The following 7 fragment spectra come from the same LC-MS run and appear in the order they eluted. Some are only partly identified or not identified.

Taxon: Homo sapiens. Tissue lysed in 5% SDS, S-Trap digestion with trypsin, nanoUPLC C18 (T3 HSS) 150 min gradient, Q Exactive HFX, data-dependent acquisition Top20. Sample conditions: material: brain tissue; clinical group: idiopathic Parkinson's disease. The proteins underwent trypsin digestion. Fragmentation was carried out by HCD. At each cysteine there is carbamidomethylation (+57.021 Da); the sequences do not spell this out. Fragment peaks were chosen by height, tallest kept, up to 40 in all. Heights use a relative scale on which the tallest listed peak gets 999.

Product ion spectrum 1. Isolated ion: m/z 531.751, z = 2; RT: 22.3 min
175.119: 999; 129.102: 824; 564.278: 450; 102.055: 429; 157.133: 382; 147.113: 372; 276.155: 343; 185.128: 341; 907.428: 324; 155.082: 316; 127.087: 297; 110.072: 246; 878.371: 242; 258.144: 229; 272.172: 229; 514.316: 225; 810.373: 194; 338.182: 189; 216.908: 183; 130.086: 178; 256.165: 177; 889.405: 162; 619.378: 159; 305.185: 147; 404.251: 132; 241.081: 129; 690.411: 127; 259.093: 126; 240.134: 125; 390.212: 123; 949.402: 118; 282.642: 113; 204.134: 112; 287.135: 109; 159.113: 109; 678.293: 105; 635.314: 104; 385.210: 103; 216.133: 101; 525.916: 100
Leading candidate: LAAEDATN[+0.9840]EK (95%)
Modified residues: deamidation on N8; Elemental formula: C43H71N11O20; Share of listed intensity explained: 41%; Order not shown by the fragments: D5-N8
Annotation:
175.119: 999 "?"; 129.102: 824 "y1-H2O"; 564.278: 450 "?"; 102.055: 429 "immonium E"; 157.133: 382 "a2"; 147.113: 372 "y1"; 276.155: 343 "y2"; 185.128: 341 "b2"; 907.428: 324 "?"; 155.082: 316 "?"; 127.087: 297 "?"; 110.072: 246 "?"; 878.371: 242 "y8"; 258.144: 229 "y2-H2O"; 272.172: 229 "?"; 514.316: 225 "?"; 810.373: 194 "?"; 338.182: 189 "?"; 216.908: 183 "?"; 130.086: 178 "y1-NH3"; 256.165: 177 "b3"; 889.405: 162 "?"; 619.378: 159 "?"; 305.185: 147 "?"; 404.251: 132 "?"; 241.081: 129 "?"; 690.411: 127 "?"; 259.093: 126 "?"; 240.134: 125 "?"; 390.212: 123 "?"; 949.402: 118 "y9"; 282.642: 113 "?"; 204.134: 112 "?"; 287.135: 109 "?"; 159.113: 109 "?"; 678.293: 105 "y6"; 635.314: 104 "?"; 385.210: 103 "b4"; 216.133: 101 "?"; 525.916: 100 "?"

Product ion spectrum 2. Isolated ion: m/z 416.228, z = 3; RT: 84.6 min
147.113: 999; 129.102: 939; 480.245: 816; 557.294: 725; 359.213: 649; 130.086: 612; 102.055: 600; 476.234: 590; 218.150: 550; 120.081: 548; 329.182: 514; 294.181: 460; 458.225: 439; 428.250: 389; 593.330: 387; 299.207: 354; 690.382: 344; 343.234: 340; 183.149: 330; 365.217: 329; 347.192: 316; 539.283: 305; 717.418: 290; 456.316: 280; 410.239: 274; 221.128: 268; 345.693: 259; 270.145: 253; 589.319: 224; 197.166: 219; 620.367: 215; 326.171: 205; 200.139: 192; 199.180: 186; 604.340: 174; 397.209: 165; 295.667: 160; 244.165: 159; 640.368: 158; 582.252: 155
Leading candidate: KAVEEPLN[+0.9840]AFK (99%)
Modified residues: deamidation on N8; Elemental formula: C57H91N13O18; Share of listed intensity explained: 60%; Order not shown by the fragments: K1-A2
Annotation:
147.113: 999 "y1"; 129.102: 939 "y1-H2O"; 480.245: 816 "y4"; 557.294: 725 "b5"; 359.213: 649 "?"; 130.086: 612 "y1-NH3"; 102.055: 600 "immonium E"; 476.234: 590 "?"; 218.150: 550 "?"; 120.081: 548 "immonium F"; 329.182: 514 "?"; 294.181: 460 "y2"; 458.225: 439 "?"; 428.250: 389 "b4"; 593.330: 387 "y5"; 299.207: 354 "b3"; 690.382: 344 "y6"; 343.234: 340 "?"; 183.149: 330 "?"; 365.217: 329 "y3"; 347.192: 316 "?"; 539.283: 305 "b5-H2O"; 717.418: 290 "?"; 456.316: 280 "?"; 410.239: 274 "b4-H2O"; 221.128: 268 "?"; 345.693: 259 "y6++"; 270.145: 253 "b5-H2O++"; 589.319: 224 "?"; 197.166: 219 "?"; 620.367: 215 "?"; 326.171: 205 "PLN[+0.9840] internal"; 200.139: 192 "b2"; 199.180: 186 "?"; 604.340: 174 "?"; 397.209: 165 "PLN[+0.9840]A internal"; 295.667: 160 "?"; 244.165: 159 "?"; 640.368: 158 "?"; 582.252: 155 "?"

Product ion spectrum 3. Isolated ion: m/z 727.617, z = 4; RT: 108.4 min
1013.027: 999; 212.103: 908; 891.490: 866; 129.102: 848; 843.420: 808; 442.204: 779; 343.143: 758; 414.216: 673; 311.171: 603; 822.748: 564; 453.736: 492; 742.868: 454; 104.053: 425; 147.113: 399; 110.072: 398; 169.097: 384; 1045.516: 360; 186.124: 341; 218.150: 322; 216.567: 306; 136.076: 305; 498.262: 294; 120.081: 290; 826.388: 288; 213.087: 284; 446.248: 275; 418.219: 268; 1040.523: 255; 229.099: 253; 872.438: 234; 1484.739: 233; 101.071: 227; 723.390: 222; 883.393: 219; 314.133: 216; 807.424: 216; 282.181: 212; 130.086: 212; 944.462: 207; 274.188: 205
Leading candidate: MPNVPN[+0.9840]TQPAIMKPTEEHPAYTQIAK (75%); alternatively MPNVPNTQ[+0.9840]PAIMKPTEEHPAYTQIAK (5%)
Annotation, assuming the first:
1013.027: 999 "y18++"; 212.103: 908 "PN internal"; 891.490: 866 "y8"; 129.102: 848 "y1-H2O"; 843.420: 808 "?"; 442.204: 779 "b4"; 343.143: 758 "b3"; 414.216: 673 "a4"; 311.171: 603 "PNV internal"; 822.748: 564 "y22+++"; 453.736: 492 "?"; 742.868: 454 "y13++"; 104.053: 425 "immonium M"; 147.113: 399 "y1"; 110.072: 398 "immonium H"; 169.097: 384 "PA internal"; 1045.516: 360 "?"; 186.124: 341 "?"; 218.150: 322 "y2"; 216.567: 306 "?"; 136.076: 305 "immonium Y"; 498.262: 294 "?"; 120.081: 290 "?"; 826.388: 288 "?"; 213.087: 284 "PN[+0.9840] internal"; 446.248: 275 "y8++"; 418.219: 268 "?"; 1040.523: 255 "?"; 229.099: 253 "b2"; 872.438: 234 "y15++"; 1484.739: 233 "y13"; 101.071: 227 "immonium Q"; 723.390: 222 "y6"; 883.393: 219 "b8"; 314.133: 216 "PN[+0.9840]T internal"; 807.424: 216 "?"; 282.181: 212 "PAI internal"; 130.086: 212 "y1-NH3"; 944.462: 207 "?"; 274.188: 205 "?"

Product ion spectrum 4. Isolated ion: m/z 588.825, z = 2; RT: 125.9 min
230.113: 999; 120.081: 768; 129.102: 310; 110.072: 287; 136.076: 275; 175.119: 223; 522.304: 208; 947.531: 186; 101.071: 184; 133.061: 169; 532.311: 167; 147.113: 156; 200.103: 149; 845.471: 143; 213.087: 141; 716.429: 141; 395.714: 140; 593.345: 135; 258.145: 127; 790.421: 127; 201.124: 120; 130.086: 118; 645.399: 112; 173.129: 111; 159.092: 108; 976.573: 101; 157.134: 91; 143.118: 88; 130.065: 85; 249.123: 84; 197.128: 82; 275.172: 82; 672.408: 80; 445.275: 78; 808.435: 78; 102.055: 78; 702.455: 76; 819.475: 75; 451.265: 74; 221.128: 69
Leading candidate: KPVLFSFQPN (80%)
Annotation:
230.113: 999 "y2"; 120.081: 768 "immonium F"; 129.102: 310 "?"; 110.072: 287 "?"; 136.076: 275 "?"; 175.119: 223 "?"; 522.304: 208 "?"; 947.531: 186 "b8"; 101.071: 184 "immonium Q"; 133.061: 169 "y1"; 532.311: 167 "?"; 147.113: 156 "?"; 200.103: 149 "?"; 845.471: 143 "?"; 213.087: 141 "y2-NH3"; 716.429: 141 "?"; 395.714: 140 "?"; 593.345: 135 "?"; 258.145: 127 "?"; 790.421: 127 "?"; 201.124: 120 "?"; 130.086: 118 "?"; 645.399: 112 "?"; 173.129: 111 "?"; 159.092: 108 "?"; 976.573: 101 "?"; 157.134: 91 "?"; 143.118: 88 "?"; 130.065: 85 "?"; 249.123: 84 "?"; 197.128: 82 "?"; 275.172: 82 "?"; 672.408: 80 "b6"; 445.275: 78 "?"; 808.435: 78 "?"; 102.055: 78 "?"; 702.455: 76 "?"; 819.475: 75 "b7"; 451.265: 74 "?"; 221.128: 69 "?"

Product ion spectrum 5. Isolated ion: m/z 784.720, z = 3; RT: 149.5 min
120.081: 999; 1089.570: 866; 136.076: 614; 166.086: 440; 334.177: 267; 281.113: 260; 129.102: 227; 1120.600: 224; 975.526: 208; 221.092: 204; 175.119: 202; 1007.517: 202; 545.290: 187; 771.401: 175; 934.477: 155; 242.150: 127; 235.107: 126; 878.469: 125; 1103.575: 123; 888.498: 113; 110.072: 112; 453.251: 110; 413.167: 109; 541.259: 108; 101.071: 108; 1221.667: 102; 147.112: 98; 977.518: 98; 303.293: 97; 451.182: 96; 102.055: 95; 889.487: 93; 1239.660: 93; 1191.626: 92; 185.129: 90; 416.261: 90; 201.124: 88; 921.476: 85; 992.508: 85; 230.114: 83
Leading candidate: IAILHENFTTVKPEDAYEDF (60%)
Annotation:
120.081: 999 "immonium F"; 1089.570: 866 "?"; 136.076: 614 "immonium Y"; 166.086: 440 "y1"; 334.177: 267 "?"; 281.113: 260 "y2"; 129.102: 227 "?"; 1120.600: 224 "?"; 975.526: 208 "?"; 221.092: 204 "?"; 175.119: 202 "?"; 1007.517: 202 "?"; 545.290: 187 "?"; 771.401: 175 "?"; 934.477: 155 "?"; 242.150: 127 "?"; 235.107: 126 "?"; 878.469: 125 "?"; 1103.575: 123 "?"; 888.498: 113 "?"; 110.072: 112 "immonium H"; 453.251: 110 "?"; 413.167: 109 "PEDA internal"; 541.259: 108 "?"; 101.071: 108 "?"; 1221.667: 102 "b11-H2O"; 147.112: 98 "?"; 977.518: 98 "?"; 303.293: 97 "?"; 451.182: 96 "?"; 102.055: 95 "immonium E"; 889.487: 93 "?"; 1239.660: 93 "b11"; 1191.626: 92 "?"; 185.129: 90 "b2"; 416.261: 90 "?"; 201.124: 88 "?"; 921.476: 85 "b8-NH3"; 992.508: 85 "?"; 230.114: 83 "?"

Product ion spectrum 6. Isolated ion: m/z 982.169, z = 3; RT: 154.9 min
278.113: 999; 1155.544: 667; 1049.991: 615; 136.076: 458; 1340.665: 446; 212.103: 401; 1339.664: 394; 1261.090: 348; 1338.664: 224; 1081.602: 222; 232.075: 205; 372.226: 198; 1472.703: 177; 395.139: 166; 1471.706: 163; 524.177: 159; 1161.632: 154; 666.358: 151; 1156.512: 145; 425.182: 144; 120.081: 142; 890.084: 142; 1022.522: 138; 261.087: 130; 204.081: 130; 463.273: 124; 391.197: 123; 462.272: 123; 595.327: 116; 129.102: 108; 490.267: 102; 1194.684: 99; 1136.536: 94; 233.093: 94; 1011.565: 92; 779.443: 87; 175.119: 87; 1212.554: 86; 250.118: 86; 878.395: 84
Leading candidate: CAYEVTQAN[+0.9840]GKWEVLIGSTHILTPQK (80%)
Annotation:
278.113: 999 "?"; 1155.544: 667 "?"; 1049.991: 615 "?"; 136.076: 458 "immonium Y"; 1340.665: 446 "?"; 212.103: 401 "?"; 1339.664: 394 "?"; 1261.090: 348 "?"; 1338.664: 224 "?"; 1081.602: 222 "y10"; 232.075: 205 "b2"; 372.226: 198 "y3"; 1472.703: 177 "?"; 395.139: 166 "b3"; 1471.706: 163 "?"; 524.177: 159 "b4"; 1161.632: 154 "y21++"; 666.358: 151 "?"; 1156.512: 145 "?"; 425.182: 144 "?"; 120.081: 142 "?"; 890.084: 142 "?"; 1022.522: 138 "?"; 261.087: 130 "?"; 204.081: 130 "a2"; 463.273: 124 "?"; 391.197: 123 "?"; 462.272: 123 "?"; 595.327: 116 "?"; 129.102: 108 "y1-H2O"; 490.267: 102 "?"; 1194.684: 99 "y11"; 1136.536: 94 "?"; 233.093: 94 "?"; 1011.565: 92 "y18++"; 779.443: 87 "?"; 175.119: 87 "?"; 1212.554: 86 "?"; 250.118: 86 "?"; 878.395: 84 "?"

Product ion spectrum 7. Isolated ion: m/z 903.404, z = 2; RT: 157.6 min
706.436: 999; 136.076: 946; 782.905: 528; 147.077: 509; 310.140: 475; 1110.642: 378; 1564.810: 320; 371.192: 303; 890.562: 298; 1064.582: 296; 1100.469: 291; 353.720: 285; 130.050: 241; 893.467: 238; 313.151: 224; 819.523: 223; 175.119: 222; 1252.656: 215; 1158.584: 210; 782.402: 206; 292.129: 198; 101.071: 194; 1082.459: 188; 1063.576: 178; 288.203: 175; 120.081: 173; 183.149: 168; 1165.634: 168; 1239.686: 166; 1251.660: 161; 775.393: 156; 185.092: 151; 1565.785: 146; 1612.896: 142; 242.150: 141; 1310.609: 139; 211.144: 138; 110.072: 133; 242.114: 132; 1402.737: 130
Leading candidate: LEQLFEMADQYQYQ (55%)
Annotation:
706.436: 999 "?"; 136.076: 946 "immonium Y"; 782.905: 528 "?"; 147.077: 509 "y1"; 310.140: 475 "y2"; 1110.642: 378 "?"; 1564.810: 320 "?"; 371.192: 303 "b3"; 890.562: 298 "?"; 1064.582: 296 "?"; 1100.469: 291 "?"; 353.720: 285 "?"; 130.050: 241 "y1-NH3"; 893.467: 238 "?"; 313.151: 224 "?"; 819.523: 223 "?"; 175.119: 222 "?"; 1252.656: 215 "?"; 1158.584: 210 "?"; 782.402: 206 "?"; 292.129: 198 "y2-H2O"; 101.071: 194 "immonium Q"; 1082.459: 188 "?"; 1063.576: 178 "?"; 288.203: 175 "?"; 120.081: 173 "immonium F"; 183.149: 168 "?"; 1165.634: 168 "?"; 1239.686: 166 "?"; 1251.660: 161 "?"; 775.393: 156 "?"; 185.092: 151 "?"; 1565.785: 146 "?"; 1612.896: 142 "?"; 242.150: 141 "?"; 1310.609: 139 "?"; 211.144: 138 "?"; 110.072: 133 "?"; 242.114: 132 "?"; 1402.737: 130 "?"